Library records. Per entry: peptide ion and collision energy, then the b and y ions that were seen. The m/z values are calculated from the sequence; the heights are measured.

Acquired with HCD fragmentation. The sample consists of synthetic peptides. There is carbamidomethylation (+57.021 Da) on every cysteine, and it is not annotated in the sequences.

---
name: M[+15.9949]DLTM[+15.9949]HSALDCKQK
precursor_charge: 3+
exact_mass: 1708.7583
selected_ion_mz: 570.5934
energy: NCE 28
mz: [667.813, 724.355, 263.070, 781.869, 147.113, 376.154, 563.297, 617.289, 678.324, 791.408, 862.445, 475.242, 543.772, 949.477, 282.152, 460.186, 275.171, 396.208, 381.151, 424.667]
RelativeIntensity: [1.000, 0.941, 0.647, 0.647, 0.353, 0.353, 0.353, 0.294, 0.294, 0.294, 0.294, 0.235, 0.235, 0.235, 0.177, 0.177, 0.118, 0.118, 0.059, 0.059]
assignment: ["y11++", "y12++", "b2", "y13++", "y1", "b3", "y4", "y10++", "y5", "y6", "y7", "y8++", "y9++", "y8", "y4++", "b8++", "y2", "y6++", "b6++", "b7++"]

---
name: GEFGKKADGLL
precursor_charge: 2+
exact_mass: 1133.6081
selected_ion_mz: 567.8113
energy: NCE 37
mz: [488.271, 187.071, 132.102, 801.483, 474.779, 616.366, 647.351, 948.551, 890.437, 245.186, 833.415, 744.461, 1003.521, 718.388, 334.140, 401.245, 391.161, 519.256, 539.301, 417.211, 502.264]
RelativeIntensity: [1.000, 0.910, 0.650, 0.520, 0.360, 0.330, 0.310, 0.280, 0.240, 0.210, 0.210, 0.180, 0.180, 0.140, 0.080, 0.070, 0.060, 0.060, 0.060, 0.040, 0.040]
assignment: ["y5", "b2", "y1", "y8", "y9++", "y6", "b6", "y9", "b9", "y2", "b8", "y7", "b10", "b7", "b3", "y8++", "b4", "b5", "y10++", "b8++", "b10++"]

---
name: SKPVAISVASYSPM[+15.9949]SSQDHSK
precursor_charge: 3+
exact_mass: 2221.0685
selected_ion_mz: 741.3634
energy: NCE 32
mz: [516.724, 1032.442, 216.134, 1119.474, 788.353, 1003.978, 560.240, 1440.606, 1369.569, 905.917, 371.204, 701.321, 813.857, 940.546, 1282.537, 935.389, 234.145, 770.341, 782.477, 853.514, 994.973, 1190.642, 147.113, 720.807, 683.409, 596.377, 685.288, 486.231, 870.399, 1103.609, 1626.706]
RelativeIntensity: [1.000, 0.800, 0.420, 0.410, 0.360, 0.330, 0.270, 0.170, 0.160, 0.150, 0.130, 0.120, 0.120, 0.120, 0.120, 0.110, 0.100, 0.090, 0.090, 0.090, 0.090, 0.090, 0.080, 0.080, 0.070, 0.060, 0.050, 0.040, 0.040, 0.040, 0.040]
assignment: ["y9++", "y9", "b2", "y10", "y7", "y19++", "y10++", "y13", "y12", "y17++", "y3", "y6", "y15++", "b10", "y11", "y8", "y2", "y14++", "b8", "b9", "b19++", "b12", "y1", "y13++", "b7", "b6", "y12++", "y4", "y16++", "b11", "y15"]

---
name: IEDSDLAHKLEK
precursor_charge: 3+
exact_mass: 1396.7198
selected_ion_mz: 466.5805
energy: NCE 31
mz: [578.304, 642.825, 520.790, 147.113, 654.393, 243.134, 725.430, 517.334, 389.239, 419.761, 838.515, 1009.495, 276.155, 561.793, 953.541, 477.274, 327.700, 560.220, 1040.573, 363.219, 1155.600]
RelativeIntensity: [1.000, 0.720, 0.470, 0.460, 0.370, 0.340, 0.340, 0.200, 0.170, 0.140, 0.140, 0.130, 0.120, 0.090, 0.090, 0.080, 0.060, 0.060, 0.060, 0.030, 0.030]
assignment: ["y10++", "y11++", "y9++", "y1", "y5", "b2", "y6", "y4", "y3", "y7++", "y7", "b9", "y2", "b10++", "y8", "y8++", "y5++", "b5", "y9", "y6++", "y10"]

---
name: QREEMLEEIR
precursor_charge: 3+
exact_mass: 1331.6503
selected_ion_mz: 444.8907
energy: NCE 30
mz: [546.288, 543.252, 674.293, 659.372, 288.203, 417.246, 175.119, 787.377, 272.130, 790.413, 414.210, 285.167, 602.803, 337.650]
RelativeIntensity: [1.000, 0.820, 0.660, 0.470, 0.430, 0.400, 0.280, 0.090, 0.050, 0.050, 0.040, 0.030, 0.030, 0.020]
assignment: ["y4", "b4", "b5", "y5", "y2", "y3", "y1", "b6", "b4++", "y6", "b3", "b2", "y9++", "b5++"]

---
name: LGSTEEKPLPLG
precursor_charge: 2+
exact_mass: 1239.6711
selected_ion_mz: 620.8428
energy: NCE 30
mz: [286.176, 955.509, 171.113, 882.493, 526.785, 753.451, 1127.594, 258.145, 983.541, 624.408, 842.425, 496.313, 189.123, 1070.573, 745.373, 1052.562, 617.278]
RelativeIntensity: [1.000, 0.490, 0.410, 0.310, 0.250, 0.240, 0.220, 0.170, 0.160, 0.150, 0.140, 0.130, 0.120, 0.120, 0.100, 0.080, 0.040]
assignment: ["y3", "b9", "b2", "y8", "b10++", "y7", "y11", "b3", "y9", "y6", "b8", "y5", "y2", "y10", "b7", "b10", "b6"]

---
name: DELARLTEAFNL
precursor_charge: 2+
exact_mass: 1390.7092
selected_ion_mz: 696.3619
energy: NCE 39
mz: [928.473, 999.511, 245.077, 246.145, 585.299, 1146.579, 358.161, 132.102, 799.431, 698.383, 429.198, 1260.622, 1034.563, 807.425, 400.219, 963.526, 464.740, 482.267]
RelativeIntensity: [1.000, 0.820, 0.560, 0.340, 0.270, 0.250, 0.180, 0.160, 0.140, 0.090, 0.080, 0.080, 0.060, 0.040, 0.030, 0.030, 0.020, 0.020]
assignment: ["b8", "b9", "b2", "y2", "b5", "b10", "b3", "y1", "b7", "b6", "b4", "b11", "y9", "y7", "b7++", "y8", "b8++", "y8++"]